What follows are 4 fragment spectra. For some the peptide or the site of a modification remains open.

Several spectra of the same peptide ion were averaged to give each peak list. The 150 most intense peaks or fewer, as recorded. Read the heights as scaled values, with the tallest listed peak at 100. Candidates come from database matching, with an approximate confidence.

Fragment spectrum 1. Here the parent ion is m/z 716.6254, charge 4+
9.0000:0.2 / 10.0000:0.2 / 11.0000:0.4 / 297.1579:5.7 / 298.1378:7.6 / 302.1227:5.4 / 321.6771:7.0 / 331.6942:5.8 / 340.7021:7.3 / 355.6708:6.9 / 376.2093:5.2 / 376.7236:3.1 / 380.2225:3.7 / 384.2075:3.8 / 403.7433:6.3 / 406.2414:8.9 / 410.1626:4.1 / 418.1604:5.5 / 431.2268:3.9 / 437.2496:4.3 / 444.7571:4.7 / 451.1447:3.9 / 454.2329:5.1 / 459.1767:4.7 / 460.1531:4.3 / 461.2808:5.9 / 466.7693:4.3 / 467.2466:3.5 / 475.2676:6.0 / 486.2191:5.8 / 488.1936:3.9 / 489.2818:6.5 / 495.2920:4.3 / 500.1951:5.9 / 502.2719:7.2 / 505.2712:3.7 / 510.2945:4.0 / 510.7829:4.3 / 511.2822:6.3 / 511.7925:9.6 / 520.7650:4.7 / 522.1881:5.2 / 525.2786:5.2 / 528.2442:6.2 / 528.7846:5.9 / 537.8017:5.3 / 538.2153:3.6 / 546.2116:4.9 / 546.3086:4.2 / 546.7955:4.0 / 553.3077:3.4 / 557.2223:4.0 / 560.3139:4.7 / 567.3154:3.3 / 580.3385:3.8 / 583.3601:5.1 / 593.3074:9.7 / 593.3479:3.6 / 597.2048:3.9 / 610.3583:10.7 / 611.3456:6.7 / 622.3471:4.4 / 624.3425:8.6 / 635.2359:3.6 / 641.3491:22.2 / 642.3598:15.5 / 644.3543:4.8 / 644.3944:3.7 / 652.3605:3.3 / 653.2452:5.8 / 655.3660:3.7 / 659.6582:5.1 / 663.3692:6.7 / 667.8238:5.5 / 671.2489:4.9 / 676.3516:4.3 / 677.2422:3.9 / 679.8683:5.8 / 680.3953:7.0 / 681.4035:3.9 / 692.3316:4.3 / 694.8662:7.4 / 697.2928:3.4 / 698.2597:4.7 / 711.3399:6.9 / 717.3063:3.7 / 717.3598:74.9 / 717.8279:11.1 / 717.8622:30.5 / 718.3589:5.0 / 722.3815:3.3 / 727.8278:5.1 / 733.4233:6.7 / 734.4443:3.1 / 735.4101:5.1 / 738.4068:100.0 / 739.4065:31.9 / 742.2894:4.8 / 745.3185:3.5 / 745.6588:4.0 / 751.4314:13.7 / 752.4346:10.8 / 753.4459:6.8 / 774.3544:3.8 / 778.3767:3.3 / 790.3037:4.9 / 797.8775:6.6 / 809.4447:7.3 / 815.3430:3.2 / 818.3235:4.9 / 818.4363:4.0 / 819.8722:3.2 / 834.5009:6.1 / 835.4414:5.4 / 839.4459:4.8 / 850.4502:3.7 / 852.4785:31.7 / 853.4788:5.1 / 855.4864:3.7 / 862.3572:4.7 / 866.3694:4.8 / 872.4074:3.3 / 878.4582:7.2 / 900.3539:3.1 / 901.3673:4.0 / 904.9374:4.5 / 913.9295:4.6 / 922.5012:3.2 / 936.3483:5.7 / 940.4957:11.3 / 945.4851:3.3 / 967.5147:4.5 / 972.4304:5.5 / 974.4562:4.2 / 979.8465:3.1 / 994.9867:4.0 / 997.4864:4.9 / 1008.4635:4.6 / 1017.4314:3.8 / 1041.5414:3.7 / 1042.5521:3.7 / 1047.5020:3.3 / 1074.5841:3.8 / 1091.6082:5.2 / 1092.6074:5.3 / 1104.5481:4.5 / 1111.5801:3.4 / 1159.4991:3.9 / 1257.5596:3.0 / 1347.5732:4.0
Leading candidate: QLKPAAAATPAAVGAGADSSSTTTPPPAAASK (good, 90%)
Calculated mass: 2862.4723 Da | Matched intensity: 37%
Ions assigned:
mz,ion
331.6942,b7-H2O(2+)
340.7021,b7(2+)
376.2093,y4
467.2466,internal-PAAVGA
475.2676,b10(2+)
502.2719,b11-NH3(2+)
505.2712,internal-PPPAAA
510.7829,b11(2+)
537.8017,b12-NH3(2+)
546.3086,b12(2+)
624.3425,b14(2+)
641.3491,y7
642.3598,y7 13C
663.3692,b7-NH3
679.8683,b16-NH3(2+)
680.3953,b7
681.4035,b7 13C
733.4233,b8-H2O
738.4068,y8
739.4065,y8 13C
751.4314,b8
752.4346,b8 13C
753.4459,b8 13C2
835.4414,b9-NH3
839.4459,y9
852.4785,b9
853.4788,b9 13C
913.9295,y21-NH3(2+)
940.4957,y10
997.4864,y23-H2O(2+)
1041.5414,y11
1042.5521,y11 13C
1074.5841,b12-NH3
1091.6082,b12
1092.6074,b12 13C

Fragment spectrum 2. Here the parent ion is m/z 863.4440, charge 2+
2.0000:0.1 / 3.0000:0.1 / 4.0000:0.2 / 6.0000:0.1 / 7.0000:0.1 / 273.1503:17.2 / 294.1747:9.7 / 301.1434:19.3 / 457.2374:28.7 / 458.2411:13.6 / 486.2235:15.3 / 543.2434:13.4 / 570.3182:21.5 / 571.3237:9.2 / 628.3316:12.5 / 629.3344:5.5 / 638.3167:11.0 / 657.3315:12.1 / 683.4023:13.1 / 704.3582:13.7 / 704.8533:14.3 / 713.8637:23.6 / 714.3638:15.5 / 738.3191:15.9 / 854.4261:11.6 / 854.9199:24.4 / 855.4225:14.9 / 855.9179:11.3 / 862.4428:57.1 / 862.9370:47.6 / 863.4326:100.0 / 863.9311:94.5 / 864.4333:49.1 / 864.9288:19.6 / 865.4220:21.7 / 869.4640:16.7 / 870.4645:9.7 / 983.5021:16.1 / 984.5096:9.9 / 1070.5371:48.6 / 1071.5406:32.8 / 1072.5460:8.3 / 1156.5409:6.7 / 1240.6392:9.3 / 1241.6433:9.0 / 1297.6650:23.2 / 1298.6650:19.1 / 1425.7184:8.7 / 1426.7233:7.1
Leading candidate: SGGVQGGISNGEIIYFK (firm, 99%)
Calculated mass: 1724.8733 Da | Matched intensity: 78%
Ions assigned:
mz,ion
273.1503,a4
294.1747,y2
301.1434,b4
457.2374,y3
458.2411,y3 13C
486.2235,b6
543.2434,b7
570.3182,y4
571.3237,y4 13C
638.3167,b8-H2O
683.4023,y5
704.3582,y13-H2O(2+)
704.8533,y13-NH3(2+)
854.4261,p-H2O(2+)
854.9199,p-NH3(2+)
855.4225,p-NH3(2+) 13C
855.9179,p-NH3(2+) 13C2
863.4326,p(2+)
863.9311,p(2+) 13C
864.4333,p(2+) 13C2
864.9288,p(2+) 13C3
869.4640,y7
870.4645,y7 13C
983.5021,y8
984.5096,y8 13C
1070.5371,y9
1071.5406,y9 13C
1072.5460,y9 13C2
1156.5409,b13
1240.6392,y11
1241.6433,y11 13C
1297.6650,y12
1298.6650,y12 13C
1425.7184,y13
1426.7233,y13 13C

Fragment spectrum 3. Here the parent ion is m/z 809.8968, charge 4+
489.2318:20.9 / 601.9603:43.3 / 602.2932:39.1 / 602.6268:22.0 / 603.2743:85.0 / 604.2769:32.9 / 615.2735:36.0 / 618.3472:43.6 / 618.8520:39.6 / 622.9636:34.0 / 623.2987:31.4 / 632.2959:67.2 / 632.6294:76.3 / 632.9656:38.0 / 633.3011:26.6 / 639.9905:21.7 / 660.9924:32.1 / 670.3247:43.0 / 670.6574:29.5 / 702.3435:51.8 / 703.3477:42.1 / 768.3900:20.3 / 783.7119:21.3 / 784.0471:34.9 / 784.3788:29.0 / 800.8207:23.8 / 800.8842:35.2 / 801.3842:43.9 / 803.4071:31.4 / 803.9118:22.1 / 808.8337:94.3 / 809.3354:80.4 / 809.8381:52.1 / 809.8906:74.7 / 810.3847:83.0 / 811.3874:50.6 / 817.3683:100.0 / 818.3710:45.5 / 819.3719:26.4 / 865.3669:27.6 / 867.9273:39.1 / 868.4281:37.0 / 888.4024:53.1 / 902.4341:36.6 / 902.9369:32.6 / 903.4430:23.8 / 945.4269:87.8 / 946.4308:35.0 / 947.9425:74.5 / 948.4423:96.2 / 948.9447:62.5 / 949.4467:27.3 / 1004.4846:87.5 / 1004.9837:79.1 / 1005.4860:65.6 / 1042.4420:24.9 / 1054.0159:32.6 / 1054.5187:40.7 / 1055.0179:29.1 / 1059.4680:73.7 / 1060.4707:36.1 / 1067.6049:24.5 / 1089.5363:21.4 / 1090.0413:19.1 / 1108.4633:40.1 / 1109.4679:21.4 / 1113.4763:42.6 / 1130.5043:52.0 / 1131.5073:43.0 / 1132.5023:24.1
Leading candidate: TPLHVAALHGWHDVAEC[+57.0215]LVANGADVNAQDR (good, 90%)
Calculated mass: 3235.5581 Da | Matched intensity: 65%
Ions assigned:
mz,ion
489.2318,y4
603.2743,y5
604.2769,y5 13C
632.2959,b17(3+)
632.6294,b17(3+) 13C
632.9656,b17(3+) 13C2
633.3011,b17(3+) 13C3
702.3435,y6
703.3477,y6 13C
783.7119,b22(3+)
784.0471,b22(3+) 13C
784.3788,b22(3+) 13C2
803.4071,b15(2+)
803.9118,b15(2+) 13C
809.8906,p(4+)
817.3683,y7
818.3710,y7 13C
819.3719,y7 13C2
867.9273,b16(2+)
868.4281,b16(2+) 13C
888.4024,y8
945.4269,y9
946.4308,y9 13C
947.9425,b17(2+)
948.4423,b17(2+) 13C
948.9447,b17(2+) 13C2
949.4467,b17(2+) 13C3
1004.4846,b18(2+)
1004.9837,b18(2+) 13C
1005.4860,b18(2+) 13C2
1042.4420,y10-NH3
1054.0159,b19(2+)
1054.5187,b19(2+) 13C
1055.0179,b19(2+) 13C2
1059.4680,y10
1060.4707,y10 13C
1089.5363,b20(2+)
1090.0413,b20(2+) 13C
1113.4763,y11-NH3
1130.5043,y11
1131.5073,y11 13C
1132.5023,y11 13C2

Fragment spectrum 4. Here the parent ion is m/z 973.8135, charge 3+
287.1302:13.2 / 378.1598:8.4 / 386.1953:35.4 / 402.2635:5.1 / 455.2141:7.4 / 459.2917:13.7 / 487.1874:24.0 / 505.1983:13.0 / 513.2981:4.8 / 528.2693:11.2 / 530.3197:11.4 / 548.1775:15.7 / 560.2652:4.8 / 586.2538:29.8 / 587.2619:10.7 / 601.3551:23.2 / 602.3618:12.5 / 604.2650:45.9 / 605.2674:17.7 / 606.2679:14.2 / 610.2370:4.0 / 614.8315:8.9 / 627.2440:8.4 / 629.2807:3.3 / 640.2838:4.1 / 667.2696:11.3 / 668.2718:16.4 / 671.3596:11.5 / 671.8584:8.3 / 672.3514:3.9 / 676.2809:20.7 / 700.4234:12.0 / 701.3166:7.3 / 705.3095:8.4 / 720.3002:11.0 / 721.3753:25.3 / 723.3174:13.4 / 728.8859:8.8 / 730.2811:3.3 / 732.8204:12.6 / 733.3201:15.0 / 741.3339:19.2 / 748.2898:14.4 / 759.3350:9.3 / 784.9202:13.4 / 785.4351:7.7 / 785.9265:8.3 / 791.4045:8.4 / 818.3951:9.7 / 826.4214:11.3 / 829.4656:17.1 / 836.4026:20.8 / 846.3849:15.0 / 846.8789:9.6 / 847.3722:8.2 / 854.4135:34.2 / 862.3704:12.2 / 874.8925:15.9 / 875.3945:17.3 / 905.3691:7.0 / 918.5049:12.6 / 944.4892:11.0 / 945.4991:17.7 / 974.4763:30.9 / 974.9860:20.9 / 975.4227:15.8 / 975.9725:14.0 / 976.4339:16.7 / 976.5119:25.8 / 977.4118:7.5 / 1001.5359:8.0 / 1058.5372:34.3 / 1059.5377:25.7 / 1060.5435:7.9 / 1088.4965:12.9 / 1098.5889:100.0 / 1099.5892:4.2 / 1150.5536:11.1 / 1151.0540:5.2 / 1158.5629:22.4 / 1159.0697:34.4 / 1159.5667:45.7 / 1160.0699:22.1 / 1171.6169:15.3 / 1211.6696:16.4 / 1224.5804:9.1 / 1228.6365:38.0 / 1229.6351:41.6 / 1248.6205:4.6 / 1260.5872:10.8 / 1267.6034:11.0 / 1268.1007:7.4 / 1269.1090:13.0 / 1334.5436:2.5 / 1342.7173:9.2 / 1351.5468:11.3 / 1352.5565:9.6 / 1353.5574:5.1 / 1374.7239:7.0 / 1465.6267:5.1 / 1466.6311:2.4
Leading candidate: SGAAVSMPGM[+15.9949]MDTVLNLGLNDQ[+0.9840]VAAGLAAK (tentative, 55%) or SGAAVSMPGMM[+15.9949]DTVLNLGLNDEVAAGLAAK (tentative, 45%)
Ions assigned for the leading candidate:
mz,ion
287.1302,b4
386.1953,b5
402.2635,y4
455.2141,b6-H2O
459.2917,y5
513.2981,y6-NH3
530.3197,y6
548.1775,internal-PGM[+15.9949]MD
586.2538,b7-H2O
587.2619,b7-H2O 13C
601.3551,y7
602.3618,y7 13C
604.2650,b7
605.2674,b7 13C
606.2679,b7 13C2
671.3596,y14(2+)
671.8584,y14(2+) 13C
672.3514,y14(2+) 13C2
700.4234,y8
701.3166,b8
784.9202,y16(2+)
785.4351,y16(2+) 13C
785.9265,y16(2+) 13C2
829.4656,y9
905.3691,b10
944.4892,y10
1058.5372,y11
1059.5377,y11 13C
1060.5435,y11 13C2
1158.5629,y23(2+)
1159.0697,y23(2+) 13C
1159.5667,y23(2+) 13C2
1160.0699,y23(2+) 13C3
1171.6169,y12
1228.6365,y13
1229.6351,y13 13C
1267.6034,y25(2+)
1268.1007,y25(2+) 13C
1351.5468,b14
1352.5565,b14 13C
1353.5574,b14 13C2

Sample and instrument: The sample derives from Zea mays. Fragmentation used: CID.